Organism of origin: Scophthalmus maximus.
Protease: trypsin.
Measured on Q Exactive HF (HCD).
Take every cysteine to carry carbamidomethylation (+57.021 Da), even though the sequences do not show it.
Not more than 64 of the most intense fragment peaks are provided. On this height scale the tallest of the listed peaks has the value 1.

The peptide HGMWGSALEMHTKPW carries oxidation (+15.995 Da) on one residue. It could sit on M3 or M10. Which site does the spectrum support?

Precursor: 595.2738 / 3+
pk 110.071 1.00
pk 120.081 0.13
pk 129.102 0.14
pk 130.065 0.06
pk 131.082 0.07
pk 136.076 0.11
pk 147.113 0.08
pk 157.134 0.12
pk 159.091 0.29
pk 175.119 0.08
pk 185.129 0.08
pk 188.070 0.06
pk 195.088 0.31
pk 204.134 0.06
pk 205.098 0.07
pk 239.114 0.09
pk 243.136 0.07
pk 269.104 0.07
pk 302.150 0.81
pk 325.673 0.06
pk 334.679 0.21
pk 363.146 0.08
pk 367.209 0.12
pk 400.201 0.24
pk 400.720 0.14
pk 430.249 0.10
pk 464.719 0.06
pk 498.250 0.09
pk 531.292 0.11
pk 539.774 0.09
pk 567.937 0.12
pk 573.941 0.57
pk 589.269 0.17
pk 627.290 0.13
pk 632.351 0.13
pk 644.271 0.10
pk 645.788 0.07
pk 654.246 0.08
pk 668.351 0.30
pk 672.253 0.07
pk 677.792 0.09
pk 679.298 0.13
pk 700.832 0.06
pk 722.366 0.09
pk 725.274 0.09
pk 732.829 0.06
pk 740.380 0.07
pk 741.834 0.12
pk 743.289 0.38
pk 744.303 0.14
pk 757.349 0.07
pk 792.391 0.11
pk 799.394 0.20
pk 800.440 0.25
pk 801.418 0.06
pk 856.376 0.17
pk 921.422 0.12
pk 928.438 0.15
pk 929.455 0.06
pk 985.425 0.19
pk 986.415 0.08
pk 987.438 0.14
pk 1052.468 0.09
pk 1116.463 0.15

Looking at y6²⁺ at 400.201, b7 at 743.289 and y6 at 799.394, the match is with M3, not with M10. The peptide is HGM[+15.9949]WGSALEMHTKPW, with the modification on M3.

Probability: 0.95
Other candidates: HGMW[+15.9949]GSALEMHTKPW, probability 0.05
Annotated peaks (top candidate): 205.098 = y1, 302.150 = y2, 430.249 = y3, 531.292 = y4, 668.351 = y5, 334.679 = y5²⁺, 799.394 = y6, 400.201 = y6²⁺, 928.438 = y7, 464.719 = y7²⁺, 195.088 = b2, 672.253 = b6, 743.289 = b7, 856.376 = b8, 985.425 = b9, 1116.463 = b10, 677.792 = b12²⁺, 741.834 = b13²⁺, 325.673 = y5-H2O²⁺, 654.246 = b6-H2O, 679.298 = b7-CH4SO, 725.274 = b7-H2O, 363.146 = b7-H2O²⁺, 921.422 = b9-CH4SO, 1052.468 = b10-CH4SO, 732.829 = b13-H2O²⁺, 573.941 = precursor-CH4SO³⁺, 589.269 = precursor-H2O³⁺, 157.134 = int. AL-CO, 185.129 = int. AL, 239.114 = int. HT, 243.136 = int. LE, 367.209 = int. HTK, 498.250 = int. MHTK, 110.071 = Imm-H, 159.091 = Imm-W